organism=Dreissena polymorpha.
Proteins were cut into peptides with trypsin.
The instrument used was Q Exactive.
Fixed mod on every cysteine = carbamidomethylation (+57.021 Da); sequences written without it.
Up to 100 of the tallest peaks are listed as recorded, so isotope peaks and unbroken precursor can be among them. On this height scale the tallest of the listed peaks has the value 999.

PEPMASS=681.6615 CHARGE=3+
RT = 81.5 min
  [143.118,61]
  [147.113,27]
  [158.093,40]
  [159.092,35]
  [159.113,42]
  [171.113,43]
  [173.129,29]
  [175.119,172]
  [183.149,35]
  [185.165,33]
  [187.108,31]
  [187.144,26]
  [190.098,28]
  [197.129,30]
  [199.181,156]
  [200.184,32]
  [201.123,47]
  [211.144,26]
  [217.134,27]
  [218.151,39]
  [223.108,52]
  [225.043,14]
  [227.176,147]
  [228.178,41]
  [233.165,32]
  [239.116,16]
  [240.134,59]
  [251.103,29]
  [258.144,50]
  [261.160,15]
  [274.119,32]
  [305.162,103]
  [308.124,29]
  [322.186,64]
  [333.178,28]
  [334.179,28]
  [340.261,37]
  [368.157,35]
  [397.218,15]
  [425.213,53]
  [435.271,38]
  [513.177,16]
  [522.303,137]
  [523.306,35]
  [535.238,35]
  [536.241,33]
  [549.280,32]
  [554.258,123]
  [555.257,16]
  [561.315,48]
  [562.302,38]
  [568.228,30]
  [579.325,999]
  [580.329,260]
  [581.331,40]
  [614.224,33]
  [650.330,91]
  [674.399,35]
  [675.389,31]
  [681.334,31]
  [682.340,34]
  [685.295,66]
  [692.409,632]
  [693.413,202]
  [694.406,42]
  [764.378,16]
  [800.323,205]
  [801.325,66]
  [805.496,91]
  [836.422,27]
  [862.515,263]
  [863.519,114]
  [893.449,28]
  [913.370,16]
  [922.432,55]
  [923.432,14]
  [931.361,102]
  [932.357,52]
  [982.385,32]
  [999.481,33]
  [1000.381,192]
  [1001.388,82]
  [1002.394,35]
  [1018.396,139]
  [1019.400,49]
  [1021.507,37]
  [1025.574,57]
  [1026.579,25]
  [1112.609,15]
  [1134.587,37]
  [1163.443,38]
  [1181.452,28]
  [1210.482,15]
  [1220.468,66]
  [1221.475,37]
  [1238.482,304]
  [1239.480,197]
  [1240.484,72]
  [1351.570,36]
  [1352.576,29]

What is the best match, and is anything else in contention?
1. SVTHEMDMSYGILGSLFR, secure, 99%

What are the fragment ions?
143.118 (internal GI-CO); 158.093 (y1-NH3); 159.113 (a2); 171.113 (internal GI); 173.129 (internal VT-CO); 175.119 (y1); 187.108 (b2); 199.181 (internal IL-CO); 200.184 (internal IL-CO 13C); 201.123 (internal VT); 223.108 (internal SY-CO); 227.176 (internal IL); 228.178 (internal IL 13C); 233.165 (internal LF-CO); 240.134 (internal LGS-H2O); 251.103 (internal SY); 258.144 (internal LGS); 261.160 (internal LF); 305.162 (y2-NH3); 308.124 (internal SYG); 322.186 (y2); 368.157 (internal THE); 397.218 (a4); 425.213 (b4); 435.271 (y3); 513.177 (internal HEMD); 522.303 (y4); 523.306 (y4 13C); 554.258 (b5); 555.257 (b5 13C); 561.315 (y5-H2O); 562.302 (y5-NH3); 579.325 (y5); 580.329 (y5 13C); 581.331 (y5 13C2); 674.399 (y6-H2O); 675.389 (y6-NH3); 685.295 (b6); 692.409 (y6); 693.413 (y6 13C); 800.323 (b7); 801.325 (b7 13C); 805.496 (y7); 862.515 (y8); 863.519 (y8 13C); 931.361 (b8); 932.357 (b8 13C); 1000.381 (b9-H2O); 1001.388 (b9-H2O 13C); 1002.394 (b9-H2O 13C2); 1018.396 (b9); 1019.400 (b9 13C); 1025.574 (y9); 1026.579 (y9 13C); 1112.609 (y10); 1163.443 (b10-H2O); 1181.452 (b10); 1210.482 (a11); 1220.468 (b11-H2O); 1221.475 (b11-H2O 13C); 1238.482 (b11); 1239.480 (b11 13C); 1240.484 (b11 13C2); 1351.570 (b12); 1352.576 (b12 13C)

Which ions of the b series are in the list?
b2, b4, b5, b6, b7, b8, b9, b10, b11 and b12.

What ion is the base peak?
The annotation at m/z 579.325 is y5, which stands for the last 5 residues (GSLFR), charge 1+.